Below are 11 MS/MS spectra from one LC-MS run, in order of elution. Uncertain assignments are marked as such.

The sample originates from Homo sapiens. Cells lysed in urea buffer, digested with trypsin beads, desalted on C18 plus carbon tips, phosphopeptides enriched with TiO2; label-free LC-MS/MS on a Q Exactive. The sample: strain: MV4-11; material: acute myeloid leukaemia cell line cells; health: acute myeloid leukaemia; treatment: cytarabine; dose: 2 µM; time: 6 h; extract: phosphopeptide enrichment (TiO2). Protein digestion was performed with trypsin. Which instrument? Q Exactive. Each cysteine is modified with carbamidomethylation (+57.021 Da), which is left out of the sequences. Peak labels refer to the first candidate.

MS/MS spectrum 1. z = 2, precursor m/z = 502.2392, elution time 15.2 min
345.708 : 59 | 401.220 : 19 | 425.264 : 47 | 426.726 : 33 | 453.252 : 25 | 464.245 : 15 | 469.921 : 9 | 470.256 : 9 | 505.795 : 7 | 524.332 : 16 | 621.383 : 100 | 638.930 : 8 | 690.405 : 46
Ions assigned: 425.26 = y3, 524.33 = y4, 621.38 = y5, 690.41 = y6-H3PO4, 345.71 = y6-H3PO4 2+, 453.25 = precursor-H3PO4 2+
Peptide: SQS(+79.97)PVHLR (prob. 98%)
Source protein: Msx2-interacting protein (SPEN, Q96T58)
Residues: 725-732

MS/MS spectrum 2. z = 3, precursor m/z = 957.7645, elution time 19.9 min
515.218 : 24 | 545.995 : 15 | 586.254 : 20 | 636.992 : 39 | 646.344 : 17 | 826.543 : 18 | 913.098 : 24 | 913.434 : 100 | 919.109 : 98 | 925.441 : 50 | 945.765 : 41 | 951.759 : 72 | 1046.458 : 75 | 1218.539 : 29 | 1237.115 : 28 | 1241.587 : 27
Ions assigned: 646.34 = y6, 913.43 = y17 2+, 515.22 = b5, 586.25 = b6, 1046.46 = b10, 951.76 = precursor-H2O 3+
Peptide: RGEGDAPFSEPGTTSTQRPSS(+79.97)PETATK (prob. 30%); else RGEGDAPFSEPGTTSTQRPS(+79.97)SPETATK (prob. 10%); else RGEGDAPFSEPGTTS(+79.97)TQRPSSPETATK (prob. 5%)
Localization is not certain.

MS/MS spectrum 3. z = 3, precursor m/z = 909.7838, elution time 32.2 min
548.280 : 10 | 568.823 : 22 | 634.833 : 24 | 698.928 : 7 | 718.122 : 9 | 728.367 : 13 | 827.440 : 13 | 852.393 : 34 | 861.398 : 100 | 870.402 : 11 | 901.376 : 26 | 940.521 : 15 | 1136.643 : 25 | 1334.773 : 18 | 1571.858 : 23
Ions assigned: 728.37 = y7, 827.44 = y8, 940.52 = y9, 1136.64 = y11, 568.82 = y11 2+, 1571.86 = y16-H3PO4
Peptide: STAQQELDGKPAS(+79.97)PTPVIVASHTANK (prob. 30%); else STAQQELDGKPASPT(+79.97)PVIVASHTANK (prob. 25%)
Localization is not certain.

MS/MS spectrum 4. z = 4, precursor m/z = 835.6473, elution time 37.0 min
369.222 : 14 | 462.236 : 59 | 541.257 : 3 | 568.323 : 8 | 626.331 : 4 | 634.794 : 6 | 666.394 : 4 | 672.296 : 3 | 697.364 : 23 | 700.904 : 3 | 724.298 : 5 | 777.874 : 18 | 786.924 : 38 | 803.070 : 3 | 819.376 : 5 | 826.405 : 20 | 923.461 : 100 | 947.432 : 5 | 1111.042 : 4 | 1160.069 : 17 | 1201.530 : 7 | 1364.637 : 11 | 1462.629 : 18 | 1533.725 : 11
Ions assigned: 369.22 = y3, 568.32 = y5, 697.36 = y6, 826.41 = y7, 923.46 = y8, 462.24 = y8 2+, 947.43 = y18 2+, 1160.07 = b25-H3PO4 2+
Peptide: GTEPSPGGTPQPSRPVS(+79.97)PAGPPEGVPEEAQPPR (prob. 25%); else GTEPS(+79.97)PGGTPQPSRPVSPAGPPEGVPEEAQPPR (prob. 20%); else GTEPSPGGT(+79.97)PQPSRPVSPAGPPEGVPEEAQPPR (prob. 10%)
Localization is not certain.

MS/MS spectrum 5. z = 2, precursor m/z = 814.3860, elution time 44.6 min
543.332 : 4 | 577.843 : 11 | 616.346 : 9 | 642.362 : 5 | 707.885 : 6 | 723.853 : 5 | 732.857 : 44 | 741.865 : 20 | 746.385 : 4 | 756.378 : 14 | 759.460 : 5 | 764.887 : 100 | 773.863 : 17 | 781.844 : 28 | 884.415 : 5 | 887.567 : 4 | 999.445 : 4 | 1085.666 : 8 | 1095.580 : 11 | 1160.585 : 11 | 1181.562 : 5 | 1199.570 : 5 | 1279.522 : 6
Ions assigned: 759.46 = y7, 887.57 = y8, 1085.67 = y10, 543.33 = y10 2+, 577.84 = y11-H3PO4 2+, 642.36 = y12-H3PO4 2+, 707.89 = y13-H3PO4 2+, 884.42 = b8-H3PO4, 999.45 = b9-H3PO4, 1199.57 = b11-H3PO4, 1279.52 = b11-H2O
Peptide: DMES(+79.97)PTKLDVTLAK (prob. 99%)
Source protein: Microtubule-associated protein 4 (MAP4, P27816)
Residues: 277-290

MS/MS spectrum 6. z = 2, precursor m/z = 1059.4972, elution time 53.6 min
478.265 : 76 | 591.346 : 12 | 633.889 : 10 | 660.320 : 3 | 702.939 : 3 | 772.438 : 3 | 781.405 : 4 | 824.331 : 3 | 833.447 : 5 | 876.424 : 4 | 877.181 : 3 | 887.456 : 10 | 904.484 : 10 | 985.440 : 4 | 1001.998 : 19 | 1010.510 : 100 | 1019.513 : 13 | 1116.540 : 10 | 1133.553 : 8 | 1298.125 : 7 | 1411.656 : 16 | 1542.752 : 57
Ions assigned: 478.27 = y4, 591.35 = y5, 833.45 = y8, 904.48 = y9, 1019.51 = y10, 1133.55 = y11, 1411.66 = y13, 985.44 = b8, 772.44 = b7-H3PO4, 887.46 = b8-H3PO4, 1116.54 = b10-H3PO4, 1542.75 = b15-H3PO4, 1010.51 = precursor-H3PO4 2+
Peptide: KLS(+79.97)LGQYDNDAGGQLPFSK (prob. 90%)
Source protein: Tensin-3 (TNS3, Q68CZ2)
Residues: 774-792

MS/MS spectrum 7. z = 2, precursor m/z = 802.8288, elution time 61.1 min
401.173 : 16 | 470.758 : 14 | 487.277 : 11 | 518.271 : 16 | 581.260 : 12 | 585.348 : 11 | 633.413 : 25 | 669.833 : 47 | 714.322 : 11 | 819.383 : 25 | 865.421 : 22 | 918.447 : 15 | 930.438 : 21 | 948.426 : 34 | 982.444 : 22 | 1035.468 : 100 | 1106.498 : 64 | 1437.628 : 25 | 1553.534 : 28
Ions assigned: 518.27 = y4, 819.38 = y6, 948.43 = y7, 1035.47 = y8, 1106.50 = y9, 1437.63 = y12, 401.17 = b4-H3PO4
Peptide: S(+79.97)PSFASEWDEIEK (prob. 80%); else SPS(+79.97)FASEWDEIEK (prob. 5%)
Localization is not certain.
Source protein: Ankyrin repeat and SAM domain-containing protein 1A (ANKS1A, Q92625)
Residues: 661-673

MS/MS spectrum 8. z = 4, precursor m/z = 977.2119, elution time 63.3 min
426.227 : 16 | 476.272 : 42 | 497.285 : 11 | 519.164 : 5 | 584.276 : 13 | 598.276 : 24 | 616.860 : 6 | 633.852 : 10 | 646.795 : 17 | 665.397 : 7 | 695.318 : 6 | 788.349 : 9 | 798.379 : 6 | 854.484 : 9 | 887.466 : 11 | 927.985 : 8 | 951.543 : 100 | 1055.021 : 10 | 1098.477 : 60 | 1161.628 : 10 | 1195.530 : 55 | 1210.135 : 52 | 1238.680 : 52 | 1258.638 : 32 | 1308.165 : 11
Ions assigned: 497.29 = y5, 854.48 = y8, 951.54 = y9, 476.27 = y9 2+, 1238.68 = y12, 1258.64 = y24 2+, 519.16 = b5, 788.35 = b7, 1098.48 = b11-H3PO4, 1195.53 = b12-H3PO4, 598.28 = b12-H3PO4 2+, 646.80 = b13-H3PO4 2+, 695.32 = b14-H3PO4 2+
Peptide: SDNSDIRPSGS(+79.97)PPPPTLPAS(+79.97)PSNHVSSLPPFIAPPGR (prob. 45%); else SDNSDIRPS(+79.97)GSPPPPTLPAS(+79.97)PSNHVSSLPPFIAPPGR (prob. 15%); else SDNSDIRPSGS(+79.97)PPPPTLPASPS(+79.97)NHVSSLPPFIAPPGR (prob. 10%); else SDNSDIRPSGS(+79.97)PPPPT(+79.97)LPASPSNHVSSLPPFIAPPGR (prob. 5%)
Localization is not certain.

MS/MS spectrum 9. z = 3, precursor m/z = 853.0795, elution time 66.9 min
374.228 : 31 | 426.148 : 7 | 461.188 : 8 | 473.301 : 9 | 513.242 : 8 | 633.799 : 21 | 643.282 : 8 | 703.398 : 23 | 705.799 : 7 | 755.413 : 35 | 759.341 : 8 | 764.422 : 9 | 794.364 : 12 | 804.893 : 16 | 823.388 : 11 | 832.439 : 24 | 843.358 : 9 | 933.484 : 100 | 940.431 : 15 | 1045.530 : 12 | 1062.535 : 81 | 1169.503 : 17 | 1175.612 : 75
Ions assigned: 473.30 = y4, 703.40 = y6, 832.44 = y7, 933.48 = y8, 1062.54 = y9, 1175.61 = y10, 1169.50 = b10, 461.19 = int. ETET
Peptide: LTQTS(+79.97)STEQLNVLETETEVLNK (prob. 25%); else LTQTSS(+79.97)TEQLNVLETETEVLNK (prob. 20%); else LTQT(+79.97)SSTEQLNVLETETEVLNK (prob. 15%); else LT(+79.97)QTSSTEQLNVLETETEVLNK (prob. 15%)
Localization is not certain.

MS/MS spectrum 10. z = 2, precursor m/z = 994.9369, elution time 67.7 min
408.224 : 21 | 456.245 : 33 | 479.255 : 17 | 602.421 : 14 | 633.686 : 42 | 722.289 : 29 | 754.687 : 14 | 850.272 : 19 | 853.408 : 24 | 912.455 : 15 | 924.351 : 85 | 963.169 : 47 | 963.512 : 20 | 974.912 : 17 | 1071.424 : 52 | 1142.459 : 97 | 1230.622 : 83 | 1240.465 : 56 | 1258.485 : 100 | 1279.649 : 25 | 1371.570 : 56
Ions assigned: 408.22 = y3, 479.26 = y4, 722.29 = y5, 924.35 = y7, 1071.42 = y8, 1142.46 = y9, 456.25 = b4, 1240.47 = y10-NH3
Peptide: VVQEYIDAFSDY(+79.97)ANFK (prob. 90%)
Source protein: Receptor-type tyrosine-protein phosphatase alpha (PTPRA, P18433)
Residues: 787-802

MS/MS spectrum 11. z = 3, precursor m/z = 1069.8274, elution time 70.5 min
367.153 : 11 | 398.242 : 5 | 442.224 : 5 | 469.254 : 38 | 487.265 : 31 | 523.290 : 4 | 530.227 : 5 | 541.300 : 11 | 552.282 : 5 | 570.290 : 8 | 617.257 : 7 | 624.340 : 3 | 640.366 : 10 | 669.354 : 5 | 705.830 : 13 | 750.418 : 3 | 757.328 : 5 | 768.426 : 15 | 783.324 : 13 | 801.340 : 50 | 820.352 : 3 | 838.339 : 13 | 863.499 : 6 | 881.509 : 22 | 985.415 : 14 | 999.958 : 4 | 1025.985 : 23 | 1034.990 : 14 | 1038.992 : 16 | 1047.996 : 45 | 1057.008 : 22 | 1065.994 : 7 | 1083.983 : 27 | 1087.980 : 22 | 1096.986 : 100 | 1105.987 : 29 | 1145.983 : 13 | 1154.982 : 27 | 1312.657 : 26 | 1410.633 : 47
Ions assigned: 487.27 = y5, 541.30 = b6, 640.37 = b7, 768.43 = b8, 881.51 = b9, 469.25 = y5-H2O, 838.34 = y8-H3PO4, 985.42 = y9-H3PO4, 1410.63 = y14-H3PO4, 705.83 = y14-H3PO4 2+, 1154.98 = y22-H2O 2+, 523.29 = b6-H2O, 750.42 = b8-H2O, 863.50 = b9-H2O, 398.24 = int. GVQL, 530.23 = int. PPGDY, 617.26 = int. PPGDYS
Peptide: VVLGDGVQLPPGDYSTTPGGTLFS(+79.97)TT(+79.97)PGGTR (prob. 45%); else VVLGDGVQLPPGDYSTTPGGTLFST(+79.97)T(+79.97)PGGTR (prob. 15%); else VVLGDGVQLPPGDYSTTPGGTLFS(+79.97)TTPGGT(+79.97)R (prob. 10%); else VVLGDGVQLPPGDYSTTPGGTLFS(+79.97)T(+79.97)TPGGTR (prob. 10%)
Localization is not certain.